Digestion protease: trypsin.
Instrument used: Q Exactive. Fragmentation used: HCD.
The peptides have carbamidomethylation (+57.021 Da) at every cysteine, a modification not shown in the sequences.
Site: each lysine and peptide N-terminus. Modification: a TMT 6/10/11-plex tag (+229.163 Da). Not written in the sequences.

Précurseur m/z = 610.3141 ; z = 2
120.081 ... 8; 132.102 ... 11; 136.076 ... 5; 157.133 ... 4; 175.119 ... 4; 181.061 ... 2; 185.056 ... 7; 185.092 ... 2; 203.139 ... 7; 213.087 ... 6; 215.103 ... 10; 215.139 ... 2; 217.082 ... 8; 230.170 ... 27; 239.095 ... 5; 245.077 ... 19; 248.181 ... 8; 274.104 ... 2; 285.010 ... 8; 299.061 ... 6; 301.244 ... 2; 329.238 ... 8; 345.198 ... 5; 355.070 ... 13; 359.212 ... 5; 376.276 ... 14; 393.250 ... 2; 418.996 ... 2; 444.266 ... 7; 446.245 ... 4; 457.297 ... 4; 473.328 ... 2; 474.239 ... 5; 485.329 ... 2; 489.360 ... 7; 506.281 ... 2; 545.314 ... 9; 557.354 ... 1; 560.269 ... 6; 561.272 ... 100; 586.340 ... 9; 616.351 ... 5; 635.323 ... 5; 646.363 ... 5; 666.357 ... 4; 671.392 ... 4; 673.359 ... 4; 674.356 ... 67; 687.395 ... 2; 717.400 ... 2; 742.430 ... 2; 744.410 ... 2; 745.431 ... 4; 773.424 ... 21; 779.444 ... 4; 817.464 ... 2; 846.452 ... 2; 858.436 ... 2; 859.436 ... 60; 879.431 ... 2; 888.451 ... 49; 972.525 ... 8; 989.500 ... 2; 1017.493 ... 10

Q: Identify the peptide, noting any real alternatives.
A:
* DTDIVDEAI [99%]

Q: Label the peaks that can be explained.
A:
b3+ 561.272
b4+ 674.356
b6+ 888.451
cleaved tag 230.170
b5+ 773.424
internal DE 245.077
y1+ 132.102
b7+ 1017.493
internal VD 215.103
internal TD 217.082
y2+ 203.139
b1+ 345.198
a4+ 646.363
a5+ 745.431
b2+ 446.245
a7+ 989.500

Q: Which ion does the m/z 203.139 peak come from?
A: m/z 203.139 is due to y2+, that is, the last 2 residues (AI), charge 1+.

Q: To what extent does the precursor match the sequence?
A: We calculate m/z 610.3164, so the error is -3.8 ppm.

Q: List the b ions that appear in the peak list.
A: b1, b2, b3, b4, b5, b6 and b7.